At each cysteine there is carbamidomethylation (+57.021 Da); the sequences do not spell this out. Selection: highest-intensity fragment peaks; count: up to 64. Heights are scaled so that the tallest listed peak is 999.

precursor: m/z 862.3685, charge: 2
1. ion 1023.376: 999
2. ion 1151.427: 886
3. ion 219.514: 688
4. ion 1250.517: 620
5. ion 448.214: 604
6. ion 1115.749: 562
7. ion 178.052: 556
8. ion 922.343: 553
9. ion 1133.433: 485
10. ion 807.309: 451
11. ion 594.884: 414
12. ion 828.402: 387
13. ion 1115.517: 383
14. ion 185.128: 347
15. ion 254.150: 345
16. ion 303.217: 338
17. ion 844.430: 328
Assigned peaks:
m/z 448.214: y4
m/z 807.309: y7 +DED
m/z 922.343: y8 +D
m/z 1023.376: y9 +T
m/z 1151.427: y10 +Q
m/z 1250.517: y11 +V
m/z 185.128: b2 +IA
m/z 1133.433: y10-H2O
Peptide call: IADSSVQTDDEDGESR, 0.90
Modified residues: none
Chemical formula: C66H106N20O34
Calculated mass: 1722.7180 Da
Error: +2.6 ppm
Matched intensity: 55%
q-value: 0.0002
Protein's organism: Homo sapiens
Measured neutral mass: 1722.722 Da

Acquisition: Organism(s): Homo sapiens. Sample conditions: material: frontal cortex; clinical group: normal. Protein cleavage by trypsin. Instrument: Q Exactive HF; fragmentation: HCD.